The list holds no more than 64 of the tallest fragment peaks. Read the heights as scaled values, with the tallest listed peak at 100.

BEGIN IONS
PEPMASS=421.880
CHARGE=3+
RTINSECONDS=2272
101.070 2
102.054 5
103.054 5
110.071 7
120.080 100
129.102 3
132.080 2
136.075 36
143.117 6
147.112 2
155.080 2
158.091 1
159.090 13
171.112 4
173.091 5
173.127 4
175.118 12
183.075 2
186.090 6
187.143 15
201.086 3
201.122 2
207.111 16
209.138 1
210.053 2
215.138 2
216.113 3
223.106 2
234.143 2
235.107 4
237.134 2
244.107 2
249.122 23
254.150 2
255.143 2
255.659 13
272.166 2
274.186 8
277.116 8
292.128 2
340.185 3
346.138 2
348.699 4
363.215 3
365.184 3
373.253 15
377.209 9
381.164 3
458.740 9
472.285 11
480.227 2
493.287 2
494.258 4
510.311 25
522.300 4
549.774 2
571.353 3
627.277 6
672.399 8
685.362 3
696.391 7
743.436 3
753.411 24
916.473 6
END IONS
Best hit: FEAYGWHVVR
Confidence: 0.99
Theoretical neutral mass: 1262.6196 Da
Cleavages seen: 8 of 9
Order not shown by the fragments: F1-E2
Labelled peaks:
| m/z | ion |
|---|---|
| 102.054 | imm. E |
| 110.071 | imm. H |
| 120.080 | imm. F |
| 136.075 | imm. Y |
| 158.091 | y1-NH3 |
| 159.090 | imm. W |
| 173.091 | internal EA-CO |
| 175.118 | y1 |
| 183.075 | internal EA-H2O |
| 201.086 | internal EA |
| 207.111 | internal AY-CO |
| 209.138 | internal HV-CO |
| 216.113 | internal GW-CO |
| 235.107 | internal AY |
| 237.134 | internal HV |
| 244.107 | internal GW |
| 249.122 | a2 |
| 255.659 | y4 2+ |
| 274.186 | y2 |
| 277.116 | b2 |
| 292.128 | internal AYG |
| 340.185 | y5-NH3 2+ |
| 348.699 | y5 2+ |
| 373.253 | y3 |
| 377.209 | y6 2+ |
| 381.164 | internal GWH |
| 458.740 | y7 2+ |
| 493.287 | y4-NH3 |
| 494.258 | y8 2+ |
| 510.311 | y4 |
| 549.774 | y9-H2O 2+ |
| 696.391 | y5 |
| 753.411 | y6 |
| 916.473 | y7 |

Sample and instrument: For digestion, trypsin was used. Data were collected on Q Exactive HF-X.